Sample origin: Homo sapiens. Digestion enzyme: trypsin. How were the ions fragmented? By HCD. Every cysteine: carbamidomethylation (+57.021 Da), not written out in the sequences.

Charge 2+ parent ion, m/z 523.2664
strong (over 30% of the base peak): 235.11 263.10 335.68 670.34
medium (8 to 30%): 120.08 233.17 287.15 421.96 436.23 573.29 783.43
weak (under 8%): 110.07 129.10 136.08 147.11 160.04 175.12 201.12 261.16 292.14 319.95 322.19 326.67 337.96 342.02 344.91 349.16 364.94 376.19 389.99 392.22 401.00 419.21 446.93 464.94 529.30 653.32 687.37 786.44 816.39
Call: N(+0.98)FLPHNFR [99%]
Modifications: deamidation on N1
Chemical formula: C49H68N14O12
Calculated monoisotopic mass: 1044.5141 Da
Precursor mass error: +3.9 ppm
Intensity explained: 80%
Protein: Disintegrin and metalloproteinase domain-containing protein 2 (ADAM2, Q99965)
Species: Homo sapiens
Residues whose order the peaks leave open: N1-F2
Peak labels: [(175.12, "y1"), (322.19, "y2"), (436.23, "y3"), (573.29, "y4"), (287.15, "y4^2"), (670.34, "y5"), (335.68, "y5^2"), (783.43, "y6"), (392.22, "y6^2"), (263.10, "b2"), (376.19, "b3"), (419.21, "y3-NH3"), (653.32, "y5-NH3"), (235.11, "a2"), (233.17, "internal FL-CO"), (261.16, "internal FL"), (349.16, "internal PHN"), (110.07, "immonium H"), (120.08, "immonium F")]